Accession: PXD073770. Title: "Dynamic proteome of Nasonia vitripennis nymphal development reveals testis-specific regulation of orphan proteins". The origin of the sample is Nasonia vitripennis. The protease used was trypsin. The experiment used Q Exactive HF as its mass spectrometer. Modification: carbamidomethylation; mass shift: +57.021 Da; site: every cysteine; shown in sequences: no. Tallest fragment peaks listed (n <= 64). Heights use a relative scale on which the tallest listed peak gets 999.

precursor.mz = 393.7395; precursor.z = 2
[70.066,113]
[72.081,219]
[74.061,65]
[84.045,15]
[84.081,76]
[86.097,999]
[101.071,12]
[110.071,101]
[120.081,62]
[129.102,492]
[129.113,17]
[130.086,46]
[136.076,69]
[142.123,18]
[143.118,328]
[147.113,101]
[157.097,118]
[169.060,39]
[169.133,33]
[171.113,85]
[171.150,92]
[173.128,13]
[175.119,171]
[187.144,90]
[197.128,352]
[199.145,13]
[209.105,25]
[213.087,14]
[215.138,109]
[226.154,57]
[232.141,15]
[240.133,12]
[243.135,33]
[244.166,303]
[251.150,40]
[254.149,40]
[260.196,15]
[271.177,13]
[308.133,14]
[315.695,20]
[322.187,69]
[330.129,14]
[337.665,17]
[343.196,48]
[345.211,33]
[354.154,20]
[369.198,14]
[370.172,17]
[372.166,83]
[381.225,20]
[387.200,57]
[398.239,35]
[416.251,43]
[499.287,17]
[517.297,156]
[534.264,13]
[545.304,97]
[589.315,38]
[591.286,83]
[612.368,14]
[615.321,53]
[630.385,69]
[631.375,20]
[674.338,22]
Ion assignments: 70.066 [imm(P)]; 72.081 [imm(V)]; 74.061 [imm(T)]; 84.081 [imm(K-NH3)]; 86.097 [imm(L/I)]; 129.102 [a2]; 130.086 [y1-NH3]; 147.113 [y1]; 157.097 [b2]; 187.144 [internal-IT-CO]; 197.128 [internal-IT-H2O]; 215.138 [internal-IT]; 226.154 [y2-H2O]; 244.166 [y2]; 315.695 [y6++]; 345.211 [y3]; 398.239 [y4-H2O]; 416.251 [y4]; 499.287 [y5-H2O]; 517.297 [y5]; 612.368 [y6-H2O]; 630.385 [y6]
Candidate sequences:
  GVITATPK: 99%
Modifications: none; Formula: C35H63N9O11; Calculated mass: 785.4647 Da; Cleavages seen: 6 of 7; Measured neutral mass: 785.464 Da; Stretches of unproven order: G1-V2